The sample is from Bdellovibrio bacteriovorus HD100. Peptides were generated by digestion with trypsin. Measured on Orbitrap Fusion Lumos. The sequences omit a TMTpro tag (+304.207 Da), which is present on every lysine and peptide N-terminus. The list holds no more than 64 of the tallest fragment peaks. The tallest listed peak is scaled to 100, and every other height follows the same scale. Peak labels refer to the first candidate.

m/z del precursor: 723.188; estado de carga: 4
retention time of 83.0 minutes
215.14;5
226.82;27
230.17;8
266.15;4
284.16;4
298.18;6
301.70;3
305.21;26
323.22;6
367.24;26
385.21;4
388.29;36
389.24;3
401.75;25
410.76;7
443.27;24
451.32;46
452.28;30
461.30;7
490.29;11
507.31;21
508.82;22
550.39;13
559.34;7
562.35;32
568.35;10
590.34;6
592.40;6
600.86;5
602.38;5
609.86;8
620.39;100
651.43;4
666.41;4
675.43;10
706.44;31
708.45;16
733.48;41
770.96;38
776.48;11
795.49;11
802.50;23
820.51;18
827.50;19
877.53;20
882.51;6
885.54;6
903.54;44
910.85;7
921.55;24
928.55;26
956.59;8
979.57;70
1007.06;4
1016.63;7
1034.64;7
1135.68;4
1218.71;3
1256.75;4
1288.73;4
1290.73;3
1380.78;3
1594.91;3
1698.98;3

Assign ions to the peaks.
  451.32 y1
  550.39 y2
  651.43 y3
  708.45 y4
  795.49 y5
  882.51 y6
  979.57 y7
  490.29 y7++
  706.44 y8++
  770.96 y9++
  827.50 y10++
  928.55 y12++
  507.31 b2
  620.39 b3
  733.48 b4
  820.51 b5
  921.55 b6
  1034.64 b7
  1135.68 b8
  389.24 y5-H2O++
  602.38 b3-H2O
  802.50 b5-H2O
  903.54 b6-H2O
  1016.63 b7-H2O
  1218.71 b9-H2O
  592.40 a3
  215.14 TI internal
  562.35 EK internal
  675.43 LEK internal
  776.48 TLEK internal
  305.21 intact tag

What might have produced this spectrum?
TTIISTITTLEKPSSGTVK
Certainty: almost certain

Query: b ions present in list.
b2, b3, b4, b5, b6, b7 and b8.

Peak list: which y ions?
y1, y2, y3, y4, y5, y6, y7, y8, y9, y10 and y12.

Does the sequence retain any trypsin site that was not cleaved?
Missed cleavages: none.